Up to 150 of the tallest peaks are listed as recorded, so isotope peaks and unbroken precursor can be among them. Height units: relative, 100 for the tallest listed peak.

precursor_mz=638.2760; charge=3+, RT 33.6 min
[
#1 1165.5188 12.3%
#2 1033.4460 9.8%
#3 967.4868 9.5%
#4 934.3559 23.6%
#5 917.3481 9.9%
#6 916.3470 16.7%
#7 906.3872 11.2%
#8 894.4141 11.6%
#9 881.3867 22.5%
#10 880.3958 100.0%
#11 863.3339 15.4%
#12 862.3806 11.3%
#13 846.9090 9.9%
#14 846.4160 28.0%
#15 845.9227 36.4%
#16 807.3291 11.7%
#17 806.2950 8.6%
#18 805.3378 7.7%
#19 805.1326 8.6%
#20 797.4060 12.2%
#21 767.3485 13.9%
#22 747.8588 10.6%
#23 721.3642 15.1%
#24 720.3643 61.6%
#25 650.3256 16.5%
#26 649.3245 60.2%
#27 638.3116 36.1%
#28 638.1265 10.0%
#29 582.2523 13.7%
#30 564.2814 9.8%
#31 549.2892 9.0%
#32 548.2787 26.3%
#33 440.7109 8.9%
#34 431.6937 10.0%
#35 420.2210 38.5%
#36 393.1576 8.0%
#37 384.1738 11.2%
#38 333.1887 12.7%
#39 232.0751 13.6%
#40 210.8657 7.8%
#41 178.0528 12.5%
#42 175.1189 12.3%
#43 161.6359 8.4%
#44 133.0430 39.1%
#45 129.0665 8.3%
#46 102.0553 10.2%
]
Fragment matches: y1 +R = 175.12 | y3 +GT = 333.19 | y4 +S = 420.22 | y5 +Q = 548.28 | y6 +T = 649.32 | y7 +A = 720.36 | y8 +C[Carbamidomethyl] = 880.40 | y11 +DAV = 1165.52 | b2 +GA = 129.07 | b9 = 863.33 | b10 +A = 934.36 | y8-H2O = 862.38 | y8-H2O++ = 431.69 | b10-H2O = 916.35 | internal C[Carbamidomethyl]A = 232.08 | E immonium = 102.06 | C(cam) immonium = 133.04 | y6 13C = 650.33 | y7 13C = 721.36 | b10-H2O 13C = 917.35
Call: GASGSC[Carbamidomethyl]EVDAVC[Carbamidomethyl]ATQSGTR - 0.99
PTMs: carbamidomethylation on C6 and carbamidomethylation on C12
Mass error: +0.6 ppm
Cleavages seen: 11 of 18
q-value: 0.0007
Neutral mass: 1911.806 Da

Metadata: The digest was prepared with trypsin. Fragment spectra were generated by HCD and measured on Q Exactive.